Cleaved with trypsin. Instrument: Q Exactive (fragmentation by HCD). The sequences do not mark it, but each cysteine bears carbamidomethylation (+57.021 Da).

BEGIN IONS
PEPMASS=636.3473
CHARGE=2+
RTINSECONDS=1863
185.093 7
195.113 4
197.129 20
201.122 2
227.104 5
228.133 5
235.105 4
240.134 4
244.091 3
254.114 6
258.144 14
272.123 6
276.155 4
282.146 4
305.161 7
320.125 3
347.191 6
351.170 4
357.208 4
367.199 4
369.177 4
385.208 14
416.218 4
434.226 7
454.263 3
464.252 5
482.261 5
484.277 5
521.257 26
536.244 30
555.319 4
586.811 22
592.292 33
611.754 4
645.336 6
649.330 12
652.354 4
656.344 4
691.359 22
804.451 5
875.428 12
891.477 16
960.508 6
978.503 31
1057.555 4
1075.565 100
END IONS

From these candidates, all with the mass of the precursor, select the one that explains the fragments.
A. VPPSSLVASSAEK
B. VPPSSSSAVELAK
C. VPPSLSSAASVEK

(A)
The number of matched b and y ions is 12 for A, 6 for B and 7 for C.

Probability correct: 0.99
Explained peaks: int PS = 185.093, int PP = 195.113, b2 = 197.129, int SL = 201.122, int PSS-H2O = 254.114, y2-H2O = 258.144, int PSS = 272.123, y2 = 276.155, int PPS = 282.146, y3 = 347.191, int PPSS = 369.177, int PSSL = 385.208, y4-H2O = 416.218, y4 = 434.226, int PPSSL = 482.261, int PSSLV = 484.277, y5 = 521.257, y12 2+ = 586.811, y6 = 592.292, y7 = 691.359, y8 = 804.451, y9 = 891.477, y10-H2O = 960.508, y10 = 978.503, y11-H2O = 1057.555, y11 = 1075.565